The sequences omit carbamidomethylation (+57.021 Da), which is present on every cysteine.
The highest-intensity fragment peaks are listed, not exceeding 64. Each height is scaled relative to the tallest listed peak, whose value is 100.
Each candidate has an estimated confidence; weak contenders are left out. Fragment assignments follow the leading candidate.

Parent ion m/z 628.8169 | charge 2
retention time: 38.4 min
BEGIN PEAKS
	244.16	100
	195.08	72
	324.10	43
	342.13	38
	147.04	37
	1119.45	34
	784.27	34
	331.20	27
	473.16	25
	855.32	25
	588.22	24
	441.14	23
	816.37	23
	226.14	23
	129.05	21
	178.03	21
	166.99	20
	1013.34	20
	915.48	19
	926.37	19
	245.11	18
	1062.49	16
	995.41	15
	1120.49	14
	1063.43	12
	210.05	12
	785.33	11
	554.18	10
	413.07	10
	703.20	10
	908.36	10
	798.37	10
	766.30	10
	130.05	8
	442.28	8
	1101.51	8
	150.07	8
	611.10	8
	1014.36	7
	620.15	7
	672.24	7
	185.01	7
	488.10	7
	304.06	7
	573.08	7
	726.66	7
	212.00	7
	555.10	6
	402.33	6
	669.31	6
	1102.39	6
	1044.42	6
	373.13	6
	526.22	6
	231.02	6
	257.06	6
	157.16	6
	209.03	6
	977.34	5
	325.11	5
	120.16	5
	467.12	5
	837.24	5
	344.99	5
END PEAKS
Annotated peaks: Imm-F (120.16) | y1-H2O (129.05) | y1 (147.04) | a2 (166.99) | b2-NH3 (178.03) | b2 (195.08) | y2-H2O (226.14) | y2 (244.16) | b3-H2O (324.10) | y3 (331.20) | b3 (342.13) | a4 (413.07) | b4 (441.14) | b4 isotope (442.28) | y5 (473.16) | a5 (526.22) | b5 (554.18) | y6 (588.22) | b6 (669.31) | y7 (703.20) | b7-H2O (766.30) | b7 (784.27) | b7 isotope (785.33) | y8-H2O (798.37) | y8 (816.37) | b8-H2O (837.24) | b8 (855.32) | b9-H2O (908.36) | y9 (915.48) | b9 (926.37) | b10-H2O (995.41) | b10 (1013.34) | b10 isotope (1014.36) | y10-H2O (1044.42) | y10 (1062.49) | y10 isotope (1063.43) | y11-H2O (1101.51) | y11 (1119.45) | y11 isotope (1120.49)
Interpretation: HGFVLDDAASPK
Confidence: 99%
Error: -0.4 ppm
Explained intensity: 82%
Cleavages seen: 11 of 11
Observed mass: 1255.619 Da
Specificity: one end was not made by the enzyme
Order not fixed by the main ion series: none

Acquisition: Enzyme: trypsin. Ion dissociation was performed by HCD. Fragments were measured at unit resolution, so match them within 0.5 m/z.